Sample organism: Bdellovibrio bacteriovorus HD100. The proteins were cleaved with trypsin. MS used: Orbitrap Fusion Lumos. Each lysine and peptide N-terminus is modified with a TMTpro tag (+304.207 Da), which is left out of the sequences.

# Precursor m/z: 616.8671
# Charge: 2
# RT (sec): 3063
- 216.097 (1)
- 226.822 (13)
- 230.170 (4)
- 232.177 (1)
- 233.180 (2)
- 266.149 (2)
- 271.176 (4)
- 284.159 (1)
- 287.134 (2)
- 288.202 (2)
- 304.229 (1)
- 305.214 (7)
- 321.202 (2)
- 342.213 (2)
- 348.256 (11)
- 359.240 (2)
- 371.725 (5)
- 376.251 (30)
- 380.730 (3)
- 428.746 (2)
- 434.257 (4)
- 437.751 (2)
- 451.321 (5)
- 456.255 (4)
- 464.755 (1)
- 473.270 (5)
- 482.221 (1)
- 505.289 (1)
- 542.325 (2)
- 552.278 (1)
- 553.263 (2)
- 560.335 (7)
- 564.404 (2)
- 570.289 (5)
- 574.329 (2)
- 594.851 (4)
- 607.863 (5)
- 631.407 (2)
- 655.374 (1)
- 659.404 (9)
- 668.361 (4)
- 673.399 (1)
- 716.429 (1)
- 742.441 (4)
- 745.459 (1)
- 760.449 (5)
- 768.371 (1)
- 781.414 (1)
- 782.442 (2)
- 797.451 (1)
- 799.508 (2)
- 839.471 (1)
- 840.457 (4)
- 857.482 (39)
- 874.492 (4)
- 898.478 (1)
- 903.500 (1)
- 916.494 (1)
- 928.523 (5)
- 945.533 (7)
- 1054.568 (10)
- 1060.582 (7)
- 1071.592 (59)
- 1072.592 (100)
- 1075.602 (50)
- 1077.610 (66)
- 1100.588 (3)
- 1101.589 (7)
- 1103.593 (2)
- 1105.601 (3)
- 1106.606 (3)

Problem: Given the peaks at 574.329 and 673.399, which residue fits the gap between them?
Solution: The gap equals 99.070 and corresponds to valine (V), which has a residue mass of 99.068.

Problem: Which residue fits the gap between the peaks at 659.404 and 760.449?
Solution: The gap comes to 101.045. The residue that fits is threonine (T), residue mass 101.048.

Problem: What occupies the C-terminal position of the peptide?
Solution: Arginine, i.e. R.

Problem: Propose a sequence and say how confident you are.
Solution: APSVTNALR
Match probability: 99%
Next best: nothing close

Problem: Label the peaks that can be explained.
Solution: {"266.149": "int(PSV-H2O)", "271.176": "y2-NH3", "284.159": "int(PSV)", "287.134": "int(TNA)", "288.202": "y2", "305.214": "cleaved tag", "342.213": "y3-NH3", "348.256": "a1", "359.240": "y3", "376.251": "b1", "456.255": "y4-NH3", "542.325": "b3-H2O", "560.335": "b3", "570.289": "int(PSVTNA)", "574.329": "y5", "607.863": "precursor-H2O^2", "631.407": "a4", "659.404": "b4", "673.399": "y6", "742.441": "b5-H2O", "760.449": "b5", "839.471": "y8-H2O", "840.457": "y8-NH3", "857.482": "y8", "874.492": "b6", "945.533": "b7"}

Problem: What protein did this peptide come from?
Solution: Twitching motility protein PilT (B9G79_11290, A0A1Z3N9F6), residues 223 to 231 (other genes whose proteins hold it: 2).

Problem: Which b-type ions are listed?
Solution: b1, b3, b4, b5, b6 and b7.

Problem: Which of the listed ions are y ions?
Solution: y2, y3, y5, y6 and y8.